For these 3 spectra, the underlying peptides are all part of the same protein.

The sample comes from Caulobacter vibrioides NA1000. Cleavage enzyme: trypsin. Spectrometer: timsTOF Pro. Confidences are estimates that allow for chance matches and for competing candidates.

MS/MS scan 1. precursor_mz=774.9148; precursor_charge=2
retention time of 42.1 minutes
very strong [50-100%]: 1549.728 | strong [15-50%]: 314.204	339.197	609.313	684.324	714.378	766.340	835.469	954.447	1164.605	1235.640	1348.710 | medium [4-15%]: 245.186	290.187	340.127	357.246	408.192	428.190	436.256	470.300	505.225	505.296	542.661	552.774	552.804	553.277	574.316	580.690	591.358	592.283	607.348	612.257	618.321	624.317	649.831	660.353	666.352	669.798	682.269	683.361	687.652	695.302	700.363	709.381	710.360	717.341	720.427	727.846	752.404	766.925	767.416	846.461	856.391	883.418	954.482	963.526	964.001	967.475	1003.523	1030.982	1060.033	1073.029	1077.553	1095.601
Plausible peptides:
- SILASNQDLHPQIL [99%]
Peak assignments: 245.19 -> y2 | 314.20 -> b3 | 470.30 -> y4 | 607.35 -> y5 | 609.31 -> y11-H2O++ | 618.32 -> y11++ | 666.35 -> y12-NH3++ | 700.36 -> b13-H2O++ | 709.38 -> b13++ | 714.38 -> b7 | 720.43 -> y6 | 835.47 -> y7 | 963.53 -> y8 | 1077.55 -> y9 | 1164.61 -> y10 | 1235.64 -> y11 | 1348.71 -> y12

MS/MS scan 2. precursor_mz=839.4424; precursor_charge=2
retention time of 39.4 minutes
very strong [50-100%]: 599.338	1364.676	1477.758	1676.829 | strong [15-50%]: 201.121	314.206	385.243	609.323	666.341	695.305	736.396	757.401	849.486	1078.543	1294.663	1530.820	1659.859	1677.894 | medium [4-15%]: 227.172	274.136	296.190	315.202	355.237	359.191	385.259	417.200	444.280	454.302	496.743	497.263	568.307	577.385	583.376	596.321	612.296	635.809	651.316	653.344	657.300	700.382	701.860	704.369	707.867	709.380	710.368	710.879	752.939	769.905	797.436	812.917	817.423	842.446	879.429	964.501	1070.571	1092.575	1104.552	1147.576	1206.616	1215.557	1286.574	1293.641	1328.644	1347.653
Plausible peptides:
- SILASNQDLHPQILE [99%]
Peak assignments: 201.12 -> b2 | 314.21 -> b3 | 385.24 -> b4 | 568.31 -> b6-H2O | 599.34 -> y5 | 709.38 -> b13++ | 736.40 -> y6 | 757.40 -> b14-NH3++ | 849.49 -> y7 | 964.50 -> y8 | 1206.62 -> y10 | 1293.64 -> y11 | 1347.65 -> y12-NH3 | 1364.68 -> y12 | 1477.76 -> y13 | 1530.82 -> b14

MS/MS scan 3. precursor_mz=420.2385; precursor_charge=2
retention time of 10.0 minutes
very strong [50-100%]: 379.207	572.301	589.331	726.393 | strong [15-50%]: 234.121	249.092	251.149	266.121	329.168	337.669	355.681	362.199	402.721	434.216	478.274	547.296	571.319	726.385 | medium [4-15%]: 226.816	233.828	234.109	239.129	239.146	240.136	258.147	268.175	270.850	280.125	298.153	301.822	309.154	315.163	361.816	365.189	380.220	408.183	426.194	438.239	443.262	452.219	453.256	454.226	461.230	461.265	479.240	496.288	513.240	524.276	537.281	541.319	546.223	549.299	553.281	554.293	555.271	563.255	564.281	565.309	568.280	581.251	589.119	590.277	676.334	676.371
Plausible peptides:
- LHQVSQK [98%]
Peak assignments: 251.15 -> b2 | 258.15 -> y2-NH3 | 266.12 -> HQ internal | 315.16 -> QVS internal | 362.20 -> y3 | 365.19 -> HQV internal | 379.21 -> b3 | 443.26 -> y4-H2O | 461.27 -> y4 | 478.27 -> b4 | 547.30 -> b5-H2O | 565.31 -> b5 | 571.32 -> y5-H2O | 572.30 -> y5-NH3 | 589.33 -> y5 | 676.33 -> b6-NH3 | 726.39 -> y6

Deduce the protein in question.
Inositol-1-monophosphatase (suhB, Q9A3D5).

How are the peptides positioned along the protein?
LHQVSQK (167-173), SILASNQDLHPQIL (237-250), SILASNQDLHPQILE (237-251).

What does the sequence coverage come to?
Sequence coverage: 22/256 residues, 9%.